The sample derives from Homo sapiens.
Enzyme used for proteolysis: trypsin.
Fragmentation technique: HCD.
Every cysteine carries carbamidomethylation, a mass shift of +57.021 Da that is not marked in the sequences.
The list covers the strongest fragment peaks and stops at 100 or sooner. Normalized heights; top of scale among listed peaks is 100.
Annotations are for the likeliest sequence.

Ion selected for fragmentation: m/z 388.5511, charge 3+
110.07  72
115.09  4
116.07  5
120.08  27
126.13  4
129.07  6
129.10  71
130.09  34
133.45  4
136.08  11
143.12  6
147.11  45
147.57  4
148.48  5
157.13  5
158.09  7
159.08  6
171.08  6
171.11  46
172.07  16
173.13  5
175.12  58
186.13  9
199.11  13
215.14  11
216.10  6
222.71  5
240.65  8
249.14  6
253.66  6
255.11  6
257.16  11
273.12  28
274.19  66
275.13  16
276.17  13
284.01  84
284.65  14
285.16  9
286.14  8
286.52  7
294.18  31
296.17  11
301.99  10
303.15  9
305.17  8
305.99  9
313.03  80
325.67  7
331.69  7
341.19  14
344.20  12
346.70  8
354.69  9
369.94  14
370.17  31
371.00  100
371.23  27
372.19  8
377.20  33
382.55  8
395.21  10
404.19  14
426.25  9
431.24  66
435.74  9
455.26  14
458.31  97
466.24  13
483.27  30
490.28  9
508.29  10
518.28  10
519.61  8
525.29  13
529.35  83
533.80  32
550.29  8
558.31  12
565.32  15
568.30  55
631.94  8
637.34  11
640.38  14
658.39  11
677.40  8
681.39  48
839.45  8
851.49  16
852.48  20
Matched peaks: imm(H) (110.07); imm(F) (120.08); y1-H2O (129.10); y1-NH3 (130.09); y1 (147.11); a2 (171.11); b2 (199.11); TNG internal (273.12); y2-H2O (276.17); y4(2+) (284.65); a3 (285.16); y2 (294.18); b4 (370.17); p-H2O(3+) (382.55); y7(2+) (426.25); y3 (431.24); b8(2+) (435.74); y8(2+) (483.27); y9-NH3(2+) (525.29); y9(2+) (533.80); y4-H2O (550.29); y4 (568.30); y5 (681.39); y7 (851.49)
Interpretation: PTNGIIHHFK
How sure: 0.99
Modified residues: none
Molecular formula: C54H82N16O13
Theoretical neutral mass: 1162.6247 Da
Error: +5.8 ppm
Intensity explained: 39%
Protein match: Tumor necrosis factor alpha-induced protein 3 (TNFAIP3, P21580)
Location: 32-41
Observed mass: 1162.631 Da
Order taken from the database: none